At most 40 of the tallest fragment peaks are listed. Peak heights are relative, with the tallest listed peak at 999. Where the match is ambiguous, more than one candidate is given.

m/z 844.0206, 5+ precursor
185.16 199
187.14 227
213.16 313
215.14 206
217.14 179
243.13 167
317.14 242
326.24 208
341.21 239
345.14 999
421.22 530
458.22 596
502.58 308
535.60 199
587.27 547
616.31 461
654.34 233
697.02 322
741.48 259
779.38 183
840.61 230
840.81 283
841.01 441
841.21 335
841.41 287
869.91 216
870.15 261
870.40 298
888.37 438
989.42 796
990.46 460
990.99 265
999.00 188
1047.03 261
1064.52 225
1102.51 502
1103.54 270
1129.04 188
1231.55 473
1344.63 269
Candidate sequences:
1. RREQRDPTVHDDVLELEMDELNRHEC[Carbamidomethyl]MAPLTALVK: 0.60
Measured neutral mass: 4215.067 Da
Labelled peaks:
185.16 199 none
187.14 227 none
213.16 313 none
215.14 206 none
217.14 179 none
243.13 167 none
317.14 242 none
326.24 208 none
341.21 239 none
345.14 999 none
421.22 530 b6++
458.22 596 none
502.58 308 b12+++
535.60 199 b13+++
587.27 547 none
616.31 461 b15+++
654.34 233 none
697.02 322 b17+++
741.48 259 y7
779.38 183 none
840.61 230 precursor-NH3^5
840.81 283 precursor-NH3^5 isotope
841.01 441 precursor-NH3^5 2nd isotope
841.21 335 precursor-NH3^5 3rd isotope
841.41 287 none
869.91 216 none
870.15 261 none
870.40 298 none
888.37 438 none
989.42 796 none
990.46 460 none
990.99 265 none
999.00 188 y17++
1047.03 261 none
1064.52 225 y18++
1102.51 502 none
1103.54 270 none
1129.04 188 y19++
1231.55 473 none
1344.63 269 none

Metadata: The analysed material came from Homo sapiens. Experimental condition: extract: whole proteome; method: triplex SILAC (light/medium/heavy), basic reversed-phase fractionation, Q Exactive; silac mix: light lenalidomide 1 uM, medium lenalidomide 10 uM, heavy DMSO; fraction: 09. Enzyme: trypsin. Fragmentation was done with HCD.